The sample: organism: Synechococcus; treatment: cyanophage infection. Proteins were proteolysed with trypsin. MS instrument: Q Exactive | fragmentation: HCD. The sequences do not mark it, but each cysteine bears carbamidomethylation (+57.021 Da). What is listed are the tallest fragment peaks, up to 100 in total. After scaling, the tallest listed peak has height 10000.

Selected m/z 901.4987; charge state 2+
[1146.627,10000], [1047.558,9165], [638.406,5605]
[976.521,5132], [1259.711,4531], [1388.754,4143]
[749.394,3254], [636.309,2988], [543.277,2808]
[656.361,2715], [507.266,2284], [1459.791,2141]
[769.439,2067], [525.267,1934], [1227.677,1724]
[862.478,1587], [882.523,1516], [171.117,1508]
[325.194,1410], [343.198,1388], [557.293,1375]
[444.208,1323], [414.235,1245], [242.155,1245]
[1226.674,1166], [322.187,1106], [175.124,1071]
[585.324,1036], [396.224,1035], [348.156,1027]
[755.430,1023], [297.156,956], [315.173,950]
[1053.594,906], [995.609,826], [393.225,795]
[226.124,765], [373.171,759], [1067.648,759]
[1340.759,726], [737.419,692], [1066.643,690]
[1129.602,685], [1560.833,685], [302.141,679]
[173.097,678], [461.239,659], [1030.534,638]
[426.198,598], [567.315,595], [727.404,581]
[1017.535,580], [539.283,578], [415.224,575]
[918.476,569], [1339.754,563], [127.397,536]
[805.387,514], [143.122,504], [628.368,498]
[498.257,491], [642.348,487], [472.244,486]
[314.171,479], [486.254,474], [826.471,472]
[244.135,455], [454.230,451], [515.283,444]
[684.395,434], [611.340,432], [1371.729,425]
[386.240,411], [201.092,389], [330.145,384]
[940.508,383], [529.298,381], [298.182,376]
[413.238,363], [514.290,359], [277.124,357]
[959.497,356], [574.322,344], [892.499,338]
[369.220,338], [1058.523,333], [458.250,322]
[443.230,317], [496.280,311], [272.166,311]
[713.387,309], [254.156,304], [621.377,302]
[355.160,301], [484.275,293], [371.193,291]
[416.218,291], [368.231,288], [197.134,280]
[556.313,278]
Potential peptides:
- VAATAEIVANLLENAFR - very strong, 99%
Modifications: none
Precursor error: +5.2 ppm
Order taken from the database: V1-A3, F16-R17
Identified fragments:
m/z 314.171: int. AEI
m/z 322.187: y2
m/z 343.198: b4
m/z 373.171: int. ATAE
m/z 386.240: a5
m/z 393.225: y3
m/z 396.224: b5-H2O
m/z 413.238: int. AEIV
m/z 414.235: b5
m/z 507.266: y4
m/z 515.283: y9-H2O++
m/z 525.267: b6-H2O
m/z 543.277: b6
m/z 628.368: a7
m/z 636.309: y5
m/z 656.361: b7
m/z 737.419: b8-H2O
m/z 749.394: y6
m/z 755.430: b8
m/z 826.471: b9
m/z 862.478: y7
m/z 940.508: b10
m/z 959.497: y8-NH3
m/z 976.521: y8
m/z 1030.534: y9-NH3
m/z 1047.558: y9
m/z 1053.594: b11
m/z 1129.602: y10-NH3
m/z 1146.627: y10
m/z 1259.711: y11
m/z 1371.729: y12-NH3
m/z 1388.754: y12
m/z 1459.791: y13
m/z 1560.833: y14